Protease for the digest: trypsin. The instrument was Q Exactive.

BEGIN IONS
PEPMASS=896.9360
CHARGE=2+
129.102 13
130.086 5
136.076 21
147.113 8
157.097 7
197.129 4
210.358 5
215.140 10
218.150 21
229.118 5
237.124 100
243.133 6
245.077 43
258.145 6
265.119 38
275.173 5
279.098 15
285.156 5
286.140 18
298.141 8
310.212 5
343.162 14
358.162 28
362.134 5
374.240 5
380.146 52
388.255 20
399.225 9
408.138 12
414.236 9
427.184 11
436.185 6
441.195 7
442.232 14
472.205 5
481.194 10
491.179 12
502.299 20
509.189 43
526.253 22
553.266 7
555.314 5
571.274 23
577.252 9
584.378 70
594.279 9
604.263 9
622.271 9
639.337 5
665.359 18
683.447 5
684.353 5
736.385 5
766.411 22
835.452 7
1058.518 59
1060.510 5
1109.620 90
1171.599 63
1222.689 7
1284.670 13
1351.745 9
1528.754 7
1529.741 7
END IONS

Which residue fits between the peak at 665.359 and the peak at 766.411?
Difference 101.052, in line with threonine (T) (residue mass 101.048).

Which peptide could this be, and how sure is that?
TYDEILYETYNGIAK
Probability correct: 99%

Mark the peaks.
y1 (147.113), y2 (218.150), y4 (388.255), y5 (502.299), y6 (665.359), y7 (766.411), y9 (1058.518), y10 (1171.599), y13 (1528.754), b2 (265.119), b3 (380.146), b4 (509.189), b5 (622.271), y1-H2O (129.102), y1-NH3 (130.086), b3-H2O (362.134), b4-H2O (491.179), b5-H2O (604.263), a2 (237.124), a4 (481.194), a5 (594.279), EI-CO internal (215.140), EI internal (243.133), DE internal (245.077), YD internal (279.098), NGI internal (285.156), DEI internal (358.162), YDE internal (408.138), TYNG internal (436.185), imm(Y) (136.076)

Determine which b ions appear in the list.
b2, b3, b4 and b5.

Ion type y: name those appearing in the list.
y1, y2, y4, y5, y6, y7, y9, y10 and y13.

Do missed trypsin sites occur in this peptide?
Zero missed sites.